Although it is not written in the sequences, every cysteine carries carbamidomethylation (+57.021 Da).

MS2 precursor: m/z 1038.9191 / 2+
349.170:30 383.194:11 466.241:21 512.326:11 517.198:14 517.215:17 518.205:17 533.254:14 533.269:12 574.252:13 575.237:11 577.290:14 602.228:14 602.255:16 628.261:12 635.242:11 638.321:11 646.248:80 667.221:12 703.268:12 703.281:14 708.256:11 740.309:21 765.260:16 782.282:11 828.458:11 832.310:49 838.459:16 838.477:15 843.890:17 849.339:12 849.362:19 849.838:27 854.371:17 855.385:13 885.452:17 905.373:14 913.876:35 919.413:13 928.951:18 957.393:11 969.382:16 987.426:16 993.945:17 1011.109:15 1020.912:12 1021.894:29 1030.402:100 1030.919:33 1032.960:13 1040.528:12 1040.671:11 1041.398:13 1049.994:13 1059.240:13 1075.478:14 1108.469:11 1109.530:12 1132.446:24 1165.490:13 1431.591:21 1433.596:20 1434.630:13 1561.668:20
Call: YSEHEGELYDNNCYQR
ID confidence: very high
Other contenders: none in contention
PTMs: only the fixed ones; Molecular formula: C87H121N25O33S; Calculated mass: 2075.8279 Da; Precursor error: -2.1 ppm; Share of listed intensity explained: 39%; Cleavages seen: 12 of 15; Neutral mass: 2075.824 Da; Residues whose order the peaks leave open: N12-C13, Y14-R16
Peaks accounted for:
y(3): 466.241
y(5): 740.309
y(6): 854.371
y(7): 969.382
y(8): 1132.446
y(11): 1431.591
y(13)(2+): 849.362
y(14)(2+): 913.876
y(15)(2+): 957.393
b(4): 517.198
b(5): 646.248
b(6): 703.268
b(7): 832.310
b(9): 1108.469
y(14)-NH3(2+): 905.373
precursor-NH3(2+): 1030.402

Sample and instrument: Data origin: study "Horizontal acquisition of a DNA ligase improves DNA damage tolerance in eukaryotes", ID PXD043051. Source species: Adineta vaga. Sample details: material: whole animal soluble protein extract. The digestion used trypsin. MS/MS acquired on timsTOF Pro.